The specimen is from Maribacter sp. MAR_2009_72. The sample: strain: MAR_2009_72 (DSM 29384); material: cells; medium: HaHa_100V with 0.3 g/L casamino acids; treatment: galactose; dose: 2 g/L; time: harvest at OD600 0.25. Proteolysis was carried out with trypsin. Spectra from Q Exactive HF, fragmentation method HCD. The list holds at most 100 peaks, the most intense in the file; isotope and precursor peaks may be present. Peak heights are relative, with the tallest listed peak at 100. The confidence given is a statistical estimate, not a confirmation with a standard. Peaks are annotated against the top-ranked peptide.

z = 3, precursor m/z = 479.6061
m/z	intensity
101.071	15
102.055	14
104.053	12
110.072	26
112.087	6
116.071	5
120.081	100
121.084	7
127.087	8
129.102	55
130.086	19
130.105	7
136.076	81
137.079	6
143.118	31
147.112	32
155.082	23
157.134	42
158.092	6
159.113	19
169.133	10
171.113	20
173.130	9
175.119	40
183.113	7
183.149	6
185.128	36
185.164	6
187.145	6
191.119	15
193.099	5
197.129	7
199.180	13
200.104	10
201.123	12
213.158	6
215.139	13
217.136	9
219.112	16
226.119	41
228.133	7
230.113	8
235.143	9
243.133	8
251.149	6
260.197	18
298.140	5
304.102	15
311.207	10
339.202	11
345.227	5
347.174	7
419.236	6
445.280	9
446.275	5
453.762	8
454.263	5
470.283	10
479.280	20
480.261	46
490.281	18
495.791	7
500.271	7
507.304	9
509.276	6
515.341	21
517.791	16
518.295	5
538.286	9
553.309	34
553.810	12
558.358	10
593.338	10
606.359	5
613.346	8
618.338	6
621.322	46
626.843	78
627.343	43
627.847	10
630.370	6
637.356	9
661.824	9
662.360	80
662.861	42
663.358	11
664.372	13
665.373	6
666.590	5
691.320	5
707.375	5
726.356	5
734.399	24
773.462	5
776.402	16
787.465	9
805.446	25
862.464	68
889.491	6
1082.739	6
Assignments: imm. Q at 101.071 | imm. R-NH3 at 112.087 | imm. F at 120.081 | imm. F M+1 at 121.084 | imm. Y at 136.076 | imm. Y M+1 at 137.079 | a2 at 157.134 | y1-NH3 at 158.092 | y1 at 175.119 | b2 at 185.128 | internal FAQ at 347.174 | y7++ at 453.762 | y7++ M+1 at 454.263 | y8-NH3++ at 509.276 | y4 at 515.341 | y8++ at 517.791 | y8++ M+1 at 518.295 | y9++ at 553.309 | y9++ M+1 at 553.810 | y5-NH3 at 613.346 | y10++ at 626.843 | y10++ M+1 at 627.343 | y10++ M+2 at 627.847 | y5 at 630.370 | y11++ at 662.360 | y11++ M+1 at 662.861 | y11++ M+2 at 663.358 | y6-NH3 at 776.402 | y7-NH3 at 889.491
Likeliest peptide: IAFAQLYDALRR 99%
Mods: none; Chemical formula: C66H105N19O17